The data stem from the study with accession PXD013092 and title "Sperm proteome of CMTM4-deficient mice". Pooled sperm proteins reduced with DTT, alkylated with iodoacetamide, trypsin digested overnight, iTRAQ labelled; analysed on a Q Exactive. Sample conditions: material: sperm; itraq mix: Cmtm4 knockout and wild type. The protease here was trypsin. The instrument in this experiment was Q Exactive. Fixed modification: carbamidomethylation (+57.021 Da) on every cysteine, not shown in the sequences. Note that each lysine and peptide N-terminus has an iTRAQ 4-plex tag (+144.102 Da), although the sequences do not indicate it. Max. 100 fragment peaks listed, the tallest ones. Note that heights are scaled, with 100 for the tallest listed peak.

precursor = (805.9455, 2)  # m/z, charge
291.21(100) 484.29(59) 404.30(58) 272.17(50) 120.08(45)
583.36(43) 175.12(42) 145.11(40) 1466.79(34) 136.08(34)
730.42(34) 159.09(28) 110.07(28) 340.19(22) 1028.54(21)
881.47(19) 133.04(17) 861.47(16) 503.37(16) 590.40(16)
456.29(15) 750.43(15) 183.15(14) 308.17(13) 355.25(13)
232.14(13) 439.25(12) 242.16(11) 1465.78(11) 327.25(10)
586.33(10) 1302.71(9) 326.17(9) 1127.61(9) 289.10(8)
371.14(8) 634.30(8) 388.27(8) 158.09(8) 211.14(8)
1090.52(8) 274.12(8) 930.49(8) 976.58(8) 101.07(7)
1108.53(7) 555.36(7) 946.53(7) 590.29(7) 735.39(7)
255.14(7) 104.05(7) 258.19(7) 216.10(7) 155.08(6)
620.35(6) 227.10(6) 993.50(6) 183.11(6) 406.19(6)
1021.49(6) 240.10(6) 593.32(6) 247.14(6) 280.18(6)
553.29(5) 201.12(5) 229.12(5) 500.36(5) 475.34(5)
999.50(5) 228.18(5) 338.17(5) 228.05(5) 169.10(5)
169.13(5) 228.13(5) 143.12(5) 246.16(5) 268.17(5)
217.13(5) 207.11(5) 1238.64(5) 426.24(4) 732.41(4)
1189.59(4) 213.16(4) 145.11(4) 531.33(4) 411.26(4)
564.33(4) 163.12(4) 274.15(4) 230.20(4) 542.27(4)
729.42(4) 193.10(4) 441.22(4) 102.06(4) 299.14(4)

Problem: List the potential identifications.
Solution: PLEVFMCSVLK
Est. probability: 0.99

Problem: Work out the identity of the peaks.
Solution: 102.06 (immonium E), 104.05 (immonium M), 120.08 (immonium F), 133.04 (immonium C(cam)), 145.11 (tag ion), 201.12 (internal EV-CO), 213.16 (internal VL), 229.12 (internal EV), 242.16 (b1), 247.14 (internal VF), 291.21 (y1), 327.25 (a2), 355.25 (b2), 404.30 (y2), 456.29 (a3), 484.29 (b3), 503.37 (y3), 555.36 (a4), 583.36 (b4), 590.40 (y4), 730.42 (b5), 750.43 (y5), 861.47 (b6), 881.47 (y6), 993.50 (a7), 1021.49 (b7), 1028.54 (y7), 1090.52 (b8-H2O), 1108.53 (b8), 1127.61 (y8), 1189.59 (b9-H2O), 1238.64 (y9-H2O)

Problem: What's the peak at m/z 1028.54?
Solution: For m/z 1028.54, the assignment is y7: the last 7 residues (FMCSVLK), charge 1+.

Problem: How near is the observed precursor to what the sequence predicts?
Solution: The theoretical m/z is 805.9480, which gives an error of -3.2 ppm.

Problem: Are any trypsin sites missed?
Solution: No, none.